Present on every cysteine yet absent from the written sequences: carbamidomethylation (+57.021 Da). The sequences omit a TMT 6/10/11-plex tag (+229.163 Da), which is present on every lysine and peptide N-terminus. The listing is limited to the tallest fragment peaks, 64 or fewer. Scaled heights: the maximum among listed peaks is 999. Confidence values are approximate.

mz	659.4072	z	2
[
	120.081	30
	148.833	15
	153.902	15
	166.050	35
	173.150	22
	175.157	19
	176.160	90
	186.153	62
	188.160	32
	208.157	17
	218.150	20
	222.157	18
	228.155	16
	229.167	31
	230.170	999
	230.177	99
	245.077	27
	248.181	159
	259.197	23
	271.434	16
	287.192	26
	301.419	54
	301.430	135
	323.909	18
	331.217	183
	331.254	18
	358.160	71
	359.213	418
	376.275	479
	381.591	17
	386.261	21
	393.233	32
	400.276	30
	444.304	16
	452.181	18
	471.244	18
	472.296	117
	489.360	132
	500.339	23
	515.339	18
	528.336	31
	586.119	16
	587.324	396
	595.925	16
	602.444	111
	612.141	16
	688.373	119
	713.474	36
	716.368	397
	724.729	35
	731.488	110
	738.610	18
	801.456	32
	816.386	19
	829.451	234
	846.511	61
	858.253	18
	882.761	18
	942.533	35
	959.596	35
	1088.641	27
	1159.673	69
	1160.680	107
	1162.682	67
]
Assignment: ELDELLK
Confidence: 0.45
Close rivals: ELDEIIK [0.45]; EIDELIK [0.10]
The I/L forms fit the peaks equally well.
Peak labels (first sequence):
  230.170 intact tag
  245.077 int DE
  331.217 a1
  358.160 int LDE
  359.213 b1
  376.275 y1
  444.304 a2
  471.244 int LDEL
  472.296 b2
  489.360 y2
  587.324 b3
  602.444 y3
  688.373 a4
  713.474 y4-H2O
  716.368 b4
  731.488 y4
  801.456 a5
  829.451 b5
  846.511 y5
  942.533 b6
  959.596 y6

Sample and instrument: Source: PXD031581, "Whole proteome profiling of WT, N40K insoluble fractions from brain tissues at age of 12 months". The sample derives from Mus musculus. Experimental condition: run type: fraction series; material: hippocampus; time: 12 months of age; extract: RIPA-insoluble fraction (8 M urea, 2% SDS); tmt mix: wild type and N40K transgenic; fraction: 35. Digestion protease: trypsin. Instrument and fragmentation method: Q Exactive HF, HCD.